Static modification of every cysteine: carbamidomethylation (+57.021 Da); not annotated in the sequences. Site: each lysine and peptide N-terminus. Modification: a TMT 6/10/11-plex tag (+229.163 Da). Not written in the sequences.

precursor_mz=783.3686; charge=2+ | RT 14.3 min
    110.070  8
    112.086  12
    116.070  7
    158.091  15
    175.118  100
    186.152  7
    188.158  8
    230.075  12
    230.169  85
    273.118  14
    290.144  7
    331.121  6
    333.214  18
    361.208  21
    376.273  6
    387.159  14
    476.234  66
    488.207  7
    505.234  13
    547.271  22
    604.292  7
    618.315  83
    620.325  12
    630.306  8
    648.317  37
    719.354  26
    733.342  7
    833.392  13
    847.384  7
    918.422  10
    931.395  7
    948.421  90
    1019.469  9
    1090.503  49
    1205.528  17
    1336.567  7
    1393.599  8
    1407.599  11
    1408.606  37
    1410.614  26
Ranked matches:
1. MDATANDITNDR - very high
Mods: only the fixed ones
Molecular formula: C59[13C]4H105N18[15N]O25S
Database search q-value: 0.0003
Measured neutral mass: 1564.723 Da
Stretches of unproven order: T9-N10
Marked peaks: [(175.118, "y1"), (948.421, "b7"), (230.169, "tag ion"), (618.315, "y5"), (476.234, "b2"), (1090.503, "y10"), (648.317, "b4"), (719.354, "b5"), (547.271, "b3"), (361.208, "b1"), (333.214, "a1"), (1205.528, "y11"), (158.091, "y1-NH3"), (387.159, "y3-NH3"), (273.118, "y2-NH3"), (505.234, "y4"), (833.392, "b6"), (112.086, "immonium R-NH3"), (230.075, "int(ND)"), (620.325, "a4"), (918.422, "y8"), (1019.469, "y9"), (630.306, "b4-H2O"), (488.207, "y4-NH3"), (733.342, "y6"), (290.144, "y2"), (931.395, "b7-NH3"), (847.384, "y7"), (331.121, "int(TND)")]

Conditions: The peptides result from digestion with trypsin. Method used for fragmentation: HCD.